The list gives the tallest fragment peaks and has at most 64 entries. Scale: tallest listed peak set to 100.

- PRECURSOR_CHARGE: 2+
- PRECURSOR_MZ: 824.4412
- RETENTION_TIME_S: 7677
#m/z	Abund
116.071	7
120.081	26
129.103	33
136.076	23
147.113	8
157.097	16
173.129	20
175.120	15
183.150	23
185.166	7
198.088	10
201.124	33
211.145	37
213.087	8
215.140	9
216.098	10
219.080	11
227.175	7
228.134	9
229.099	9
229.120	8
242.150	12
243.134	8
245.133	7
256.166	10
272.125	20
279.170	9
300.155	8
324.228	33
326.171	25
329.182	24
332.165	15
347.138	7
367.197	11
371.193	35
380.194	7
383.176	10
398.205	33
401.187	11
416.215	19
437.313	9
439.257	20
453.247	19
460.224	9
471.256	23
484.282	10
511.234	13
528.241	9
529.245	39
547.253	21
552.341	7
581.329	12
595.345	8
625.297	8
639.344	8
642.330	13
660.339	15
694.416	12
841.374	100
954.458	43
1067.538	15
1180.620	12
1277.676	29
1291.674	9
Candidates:
* VGVDPLIIPTDYW(diox)K, 85%
* something else, 15%
Mods: dioxidation on W13 | Molecular formula: C78H118N16O23 | Monoisotopic mass: 1646.8556 Da | Precursor mass error: +7.4 ppm | Share of listed intensity explained: 43% | Source protein: Xaa-Pro aminopeptidase 1 (Xpnpep1, Q6P1B1) | Organism: Mus musculus | Precursor neutral mass: 1646.868 Da
Peak assignments:
129.10 a(2)
136.08 immonium Y
147.11 y(1)
157.10 b(2)
256.17 b(3)
272.13 int GVD
324.23 int PLI
326.17 int DPL
371.19 b(4)
437.31 int PLII
439.26 int DPLI
528.24 y(3)
581.33 b(6)
639.34 y(10)^2
694.42 b(7)
841.37 y(6)
954.46 y(7)
1067.54 y(8)
1180.62 y(9)
1277.68 y(10)

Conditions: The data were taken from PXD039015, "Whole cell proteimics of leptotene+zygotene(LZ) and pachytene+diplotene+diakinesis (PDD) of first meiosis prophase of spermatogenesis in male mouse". Derived from Mus musculus. Enzyme used for proteolysis: trypsin. Tandem mass spectra were obtained on Q Exactive Plus by means of HCD fragmentation.